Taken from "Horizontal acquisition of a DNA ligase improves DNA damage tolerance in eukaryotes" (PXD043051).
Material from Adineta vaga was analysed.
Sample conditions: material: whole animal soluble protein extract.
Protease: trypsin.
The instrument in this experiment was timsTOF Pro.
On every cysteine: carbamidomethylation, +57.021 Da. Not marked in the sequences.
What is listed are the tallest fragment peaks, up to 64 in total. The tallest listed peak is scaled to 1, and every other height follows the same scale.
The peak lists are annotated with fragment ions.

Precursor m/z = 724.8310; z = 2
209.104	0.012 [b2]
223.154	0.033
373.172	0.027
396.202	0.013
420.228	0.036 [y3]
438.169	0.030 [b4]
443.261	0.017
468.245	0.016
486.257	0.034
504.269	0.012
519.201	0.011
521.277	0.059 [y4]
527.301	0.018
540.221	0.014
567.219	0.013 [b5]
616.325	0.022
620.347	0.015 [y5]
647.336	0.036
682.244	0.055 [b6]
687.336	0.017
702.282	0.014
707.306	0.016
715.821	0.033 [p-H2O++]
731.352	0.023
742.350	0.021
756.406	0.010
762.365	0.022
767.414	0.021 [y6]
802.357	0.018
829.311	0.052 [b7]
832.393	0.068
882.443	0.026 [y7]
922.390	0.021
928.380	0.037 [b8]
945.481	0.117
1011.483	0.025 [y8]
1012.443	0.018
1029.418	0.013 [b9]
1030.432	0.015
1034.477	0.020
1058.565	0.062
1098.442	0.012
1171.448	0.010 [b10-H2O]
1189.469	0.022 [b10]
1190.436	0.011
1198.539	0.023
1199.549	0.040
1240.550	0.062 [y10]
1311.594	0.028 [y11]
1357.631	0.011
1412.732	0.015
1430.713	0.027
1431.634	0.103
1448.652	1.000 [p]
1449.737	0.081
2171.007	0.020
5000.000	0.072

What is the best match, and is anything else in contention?
HANDEDFVTCLK
Estimated confidence: almost certain, 99%

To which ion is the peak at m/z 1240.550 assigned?
At m/z 1240.550 the ion is y10, which denotes the last 10 residues (NDEDFVTCLK), charge 1+.

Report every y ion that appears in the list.
y3, y4, y5, y6, y7, y8, y10 and y11.

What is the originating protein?
C2H2-type domain-containing protein (XAT740_LOCUS4440, A0A813V296, Adineta ricciae), residues 301 to 312; the same sequence is also encoded elsewhere (other genes: 6).

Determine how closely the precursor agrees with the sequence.
The calculated value is m/z 724.8274, and the resulting error is +5.0 ppm.